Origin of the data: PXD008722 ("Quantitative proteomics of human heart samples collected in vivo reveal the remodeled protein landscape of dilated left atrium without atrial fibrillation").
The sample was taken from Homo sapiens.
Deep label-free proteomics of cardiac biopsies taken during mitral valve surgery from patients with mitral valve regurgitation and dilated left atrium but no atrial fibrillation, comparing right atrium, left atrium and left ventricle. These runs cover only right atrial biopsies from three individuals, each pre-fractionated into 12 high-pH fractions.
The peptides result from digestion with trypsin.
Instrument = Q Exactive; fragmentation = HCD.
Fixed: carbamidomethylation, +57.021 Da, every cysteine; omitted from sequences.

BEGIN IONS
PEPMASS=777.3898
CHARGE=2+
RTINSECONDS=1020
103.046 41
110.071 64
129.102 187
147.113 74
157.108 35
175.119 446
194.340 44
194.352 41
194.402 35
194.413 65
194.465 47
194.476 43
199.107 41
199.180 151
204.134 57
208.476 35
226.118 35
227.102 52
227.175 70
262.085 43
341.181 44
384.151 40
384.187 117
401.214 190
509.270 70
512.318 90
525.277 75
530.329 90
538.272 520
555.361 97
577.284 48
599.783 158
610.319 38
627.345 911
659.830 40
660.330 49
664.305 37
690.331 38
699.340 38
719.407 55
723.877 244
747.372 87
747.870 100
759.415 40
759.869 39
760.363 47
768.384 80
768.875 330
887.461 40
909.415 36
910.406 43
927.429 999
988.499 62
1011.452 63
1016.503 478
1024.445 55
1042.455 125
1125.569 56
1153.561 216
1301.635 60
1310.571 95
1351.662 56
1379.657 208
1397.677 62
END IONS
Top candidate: LIERDPYEHPER (very strong)
Mods: none
Formula: C68H104N20O22
Calculated monoisotopic mass: 1552.7634 Da
Bond coverage: 8 of 11
Protein: Tyrosine-protein phosphatase non-receptor type 23 (PTPN23, Q9H3S7)
Taxon: Homo sapiens
Neutral mass: 1552.765 Da
Stretches of unproven order: P6-Y7, P10-E11
Matched peaks: imm. H = 110.071 | y1-H2O = 157.108 | y1 = 175.119 | internal PE-CO = 199.107 | a2 = 199.180 | internal PE = 227.102 | b2 = 227.175 | y3-NH3 = 384.187 | y3 = 401.214 | b4 = 512.318 | y4 = 538.272 | b9^2 = 577.284 | y9^2 = 599.783 | b5-NH3 = 610.319 | b5 = 627.345 | y10^2 = 664.305 | b11^2 = 690.331 | precursor-H2O^2 = 768.384 | precursor-NH3^2 = 768.875 | b7 = 887.461 | y7-H2O = 909.415 | y7-NH3 = 910.406 | y7 = 927.429 | b8 = 1016.503 | y8-H2O = 1024.445 | y8 = 1042.455 | a9 = 1125.569 | b9 = 1153.561 | y10-NH3 = 1310.571 | a11 = 1351.662 | b11 = 1379.657